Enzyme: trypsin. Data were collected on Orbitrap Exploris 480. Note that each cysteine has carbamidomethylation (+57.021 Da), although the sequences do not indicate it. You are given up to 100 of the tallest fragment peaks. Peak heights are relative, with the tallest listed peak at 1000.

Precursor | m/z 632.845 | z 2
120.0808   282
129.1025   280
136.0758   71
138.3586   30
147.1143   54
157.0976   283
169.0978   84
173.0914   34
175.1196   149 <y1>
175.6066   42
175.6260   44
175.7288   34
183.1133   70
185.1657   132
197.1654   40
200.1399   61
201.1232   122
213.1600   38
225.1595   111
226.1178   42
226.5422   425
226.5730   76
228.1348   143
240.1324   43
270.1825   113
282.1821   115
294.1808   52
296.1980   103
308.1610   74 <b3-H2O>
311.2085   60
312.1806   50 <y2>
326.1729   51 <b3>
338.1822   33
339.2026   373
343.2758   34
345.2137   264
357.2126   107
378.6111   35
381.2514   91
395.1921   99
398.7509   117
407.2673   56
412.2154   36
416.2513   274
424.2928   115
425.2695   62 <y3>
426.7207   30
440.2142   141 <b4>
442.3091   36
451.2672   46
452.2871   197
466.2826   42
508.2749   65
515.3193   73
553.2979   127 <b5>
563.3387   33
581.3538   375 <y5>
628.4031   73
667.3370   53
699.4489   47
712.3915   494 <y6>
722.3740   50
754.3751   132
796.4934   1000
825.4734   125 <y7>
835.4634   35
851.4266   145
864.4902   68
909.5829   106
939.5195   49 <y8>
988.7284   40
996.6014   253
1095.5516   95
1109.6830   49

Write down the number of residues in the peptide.
It contains 11 residues.

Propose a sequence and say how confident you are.
[-17.0265]-QTLNIMGVIHR
Estimated confidence: 99%
Likely co-fragmented peptide: GVLSLPALVAPTK/2 at m/z 633.39, with y1 147.1143, b2 157.0976, b3 270.1825, y3 345.2137, b4 357.2126, y4 416.2513, y5 515.3193, y6 628.4031, y8 796.4934, y9 909.5829